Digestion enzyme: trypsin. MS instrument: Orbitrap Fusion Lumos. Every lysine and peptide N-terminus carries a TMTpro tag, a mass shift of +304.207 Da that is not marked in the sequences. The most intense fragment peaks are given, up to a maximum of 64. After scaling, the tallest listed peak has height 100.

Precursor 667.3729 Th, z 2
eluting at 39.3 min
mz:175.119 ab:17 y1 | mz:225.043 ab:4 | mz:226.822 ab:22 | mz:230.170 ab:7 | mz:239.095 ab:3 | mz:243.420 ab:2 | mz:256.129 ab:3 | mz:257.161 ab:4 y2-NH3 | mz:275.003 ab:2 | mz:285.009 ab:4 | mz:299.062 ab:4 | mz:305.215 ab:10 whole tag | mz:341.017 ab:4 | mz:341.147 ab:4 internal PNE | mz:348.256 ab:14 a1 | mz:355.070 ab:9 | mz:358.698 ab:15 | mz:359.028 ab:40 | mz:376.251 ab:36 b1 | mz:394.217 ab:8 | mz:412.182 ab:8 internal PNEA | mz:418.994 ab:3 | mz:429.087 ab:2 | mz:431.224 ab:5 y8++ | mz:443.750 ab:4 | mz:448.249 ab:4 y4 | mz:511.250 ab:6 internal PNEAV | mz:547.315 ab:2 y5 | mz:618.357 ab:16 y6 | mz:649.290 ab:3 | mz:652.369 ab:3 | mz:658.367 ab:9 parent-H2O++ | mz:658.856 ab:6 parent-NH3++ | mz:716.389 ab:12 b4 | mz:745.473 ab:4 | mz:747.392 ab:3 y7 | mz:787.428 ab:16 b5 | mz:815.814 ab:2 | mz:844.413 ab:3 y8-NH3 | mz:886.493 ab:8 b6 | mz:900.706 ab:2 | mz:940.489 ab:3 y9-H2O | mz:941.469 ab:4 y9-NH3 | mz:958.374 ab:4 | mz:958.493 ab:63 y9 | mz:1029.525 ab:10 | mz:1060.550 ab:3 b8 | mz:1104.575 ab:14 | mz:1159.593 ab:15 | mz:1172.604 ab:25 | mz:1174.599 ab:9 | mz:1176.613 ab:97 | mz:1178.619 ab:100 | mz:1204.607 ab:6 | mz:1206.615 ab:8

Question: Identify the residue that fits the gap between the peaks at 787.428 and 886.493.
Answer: The residue matching the gap of 99.065 is valine (V), residue mass 99.068.

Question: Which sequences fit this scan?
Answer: APNEAVSSVR, almost certain

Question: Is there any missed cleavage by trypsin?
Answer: No.

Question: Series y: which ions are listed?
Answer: y1, y4, y5, y6, y7, y8 and y9.

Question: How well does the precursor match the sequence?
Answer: Taking 667.3734 as the calculated m/z, the error equals -0.7 ppm.